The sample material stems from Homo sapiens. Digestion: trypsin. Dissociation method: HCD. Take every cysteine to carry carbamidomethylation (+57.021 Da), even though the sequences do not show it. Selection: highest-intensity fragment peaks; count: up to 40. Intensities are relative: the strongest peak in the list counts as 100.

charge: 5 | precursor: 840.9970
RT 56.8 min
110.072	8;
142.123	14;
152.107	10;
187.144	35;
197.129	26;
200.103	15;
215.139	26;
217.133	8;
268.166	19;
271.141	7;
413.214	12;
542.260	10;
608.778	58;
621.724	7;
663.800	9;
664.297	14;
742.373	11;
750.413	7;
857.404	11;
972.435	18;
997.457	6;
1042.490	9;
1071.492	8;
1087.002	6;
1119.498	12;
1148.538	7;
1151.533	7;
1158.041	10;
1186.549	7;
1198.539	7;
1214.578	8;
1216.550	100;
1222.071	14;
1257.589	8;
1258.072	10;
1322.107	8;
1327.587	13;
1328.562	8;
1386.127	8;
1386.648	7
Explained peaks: 110.072 is immonium H | 187.144 is a2 | 197.129 is b2-18 | 200.103 is int(AQ) | 215.139 is b2 | 268.166 is b3-18 | 271.141 is int(AAQ) | 413.214 is y3 | 542.260 is y4 | 608.778 is y10^2+ | 663.800 is y11-18^2+ | 664.297 is y11-17^2+ | 742.373 is y6 | 857.404 is y7 | 972.435 is y8 | 1119.498 is y9 | 1198.539 is y10-18 | 1216.550 is y10 | 1327.587 is y11-17
Top hit: LTAAQALTHPFFEPFRDPEEETEAQQPFDDSLEHEK selected as M+1
Chance of being right: 0.55
Alternative assignments: another sequence or form (0.45)
Precursor neutral mass: 4199.949 Da (M+1 peak)